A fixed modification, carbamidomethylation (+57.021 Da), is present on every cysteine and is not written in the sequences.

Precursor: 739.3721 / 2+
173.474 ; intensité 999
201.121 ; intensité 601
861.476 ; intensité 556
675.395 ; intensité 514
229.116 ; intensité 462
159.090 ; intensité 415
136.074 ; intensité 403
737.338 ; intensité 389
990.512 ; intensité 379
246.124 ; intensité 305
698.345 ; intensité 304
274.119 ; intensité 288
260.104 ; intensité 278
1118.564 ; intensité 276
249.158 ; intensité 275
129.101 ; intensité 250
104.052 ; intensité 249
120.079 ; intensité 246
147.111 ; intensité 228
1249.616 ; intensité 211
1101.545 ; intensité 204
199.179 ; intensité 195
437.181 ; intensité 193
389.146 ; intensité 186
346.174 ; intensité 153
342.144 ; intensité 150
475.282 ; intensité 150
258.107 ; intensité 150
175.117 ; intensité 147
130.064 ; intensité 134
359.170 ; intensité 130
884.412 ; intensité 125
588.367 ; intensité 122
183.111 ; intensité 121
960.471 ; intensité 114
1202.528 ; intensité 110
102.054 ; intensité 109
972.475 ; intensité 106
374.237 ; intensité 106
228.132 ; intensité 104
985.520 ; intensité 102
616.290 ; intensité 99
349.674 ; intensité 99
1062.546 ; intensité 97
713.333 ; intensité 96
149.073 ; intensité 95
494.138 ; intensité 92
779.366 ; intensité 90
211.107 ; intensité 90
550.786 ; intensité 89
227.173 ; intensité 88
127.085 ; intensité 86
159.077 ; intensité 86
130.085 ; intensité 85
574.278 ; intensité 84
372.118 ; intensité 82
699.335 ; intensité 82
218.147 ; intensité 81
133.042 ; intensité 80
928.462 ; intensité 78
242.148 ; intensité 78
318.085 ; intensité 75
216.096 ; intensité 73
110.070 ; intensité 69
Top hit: EVMQEWSLTNIK - almost certain, 99%
Theoretical neutral mass: 1476.7283 Da
Source protein: Talin-1 isoform X1 (ROHU_010429, A0A498LW71)
Species: Labeo rohita
Observed mass: 1476.730 Da
Order not fixed by the main ion series: E1-V2, N10-I11
Ions assigned:
147.111 → y1
374.237 → y3
475.282 → y4
588.367 → y5
675.395 → y6
861.476 → y7
990.512 → y8
1118.564 → y9
1249.616 → y10
229.116 → b2
129.101 → y1-H2O
130.085 → y1-NH3
1101.545 → y9-NH3
550.786 → y9-H2O++
211.107 → b2-H2O
342.144 → b3-H2O
102.054 → a1
201.121 → a2
359.170 → VMQ internal
389.146 → MQE internal
104.052 → imm M
159.090 → imm W

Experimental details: Sample organism: Labeo rohita. Conditions of this sample: material: intestine tissue; treatment: vehicle (PBS injection); time: 48 hours post infection. For digestion, trypsin was used. The mass spectrometer used was Orbitrap Fusion, with HCD as the fragmentation method.